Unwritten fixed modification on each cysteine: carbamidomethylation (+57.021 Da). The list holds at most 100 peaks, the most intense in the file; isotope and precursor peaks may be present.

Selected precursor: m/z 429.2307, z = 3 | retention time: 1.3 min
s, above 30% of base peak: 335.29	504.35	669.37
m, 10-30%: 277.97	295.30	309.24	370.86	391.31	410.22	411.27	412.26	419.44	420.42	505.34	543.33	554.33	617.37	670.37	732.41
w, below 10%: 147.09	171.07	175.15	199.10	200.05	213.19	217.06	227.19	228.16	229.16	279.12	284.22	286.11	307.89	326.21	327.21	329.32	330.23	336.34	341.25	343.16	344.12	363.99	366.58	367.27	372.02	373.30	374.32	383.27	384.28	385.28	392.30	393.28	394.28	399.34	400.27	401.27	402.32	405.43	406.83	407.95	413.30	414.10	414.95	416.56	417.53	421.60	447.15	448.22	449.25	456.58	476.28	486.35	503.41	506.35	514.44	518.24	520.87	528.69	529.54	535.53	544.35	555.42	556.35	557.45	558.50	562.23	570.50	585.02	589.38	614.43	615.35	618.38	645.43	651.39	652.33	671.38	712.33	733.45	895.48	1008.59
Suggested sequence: VALYGIDYLMK
Confidence: almost certain, 99%
Theoretical neutral mass: 1284.6788 Da; Precursor mass error: -6.6 ppm; Intensity explained: 58%; Cleavages seen: 9 of 10; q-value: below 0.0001; Observed mass: 1284.670 Da
Fragment annotation: 669.37 is y5+; 504.35 is b5+; 335.29 is y5++; 670.37 is y5+ isotope; 617.37 is b6+; 309.24 is b6++; 391.31 is y3+; 505.34 is b5+ isotope; 411.27 is y7-H2O++; 277.97 is y4++ or y2+; 554.33 is y4+; 420.42 is y7++; 732.41 is b7+; 618.38 is b6+ isotope; 555.42 is y4+ isotope; 392.30 is y3+ isotope; 147.09 is y1+; 284.22 is b3+; 895.48 is b8+; 171.07 is b2+; 1008.59 is b9+; 733.45 is b7+ isotope

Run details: The enzyme used for digestion was trypsin. Instrument for these spectra: LTQ Orbitrap Velos. The fragment scans are low resolution (about ±0.5 m/z).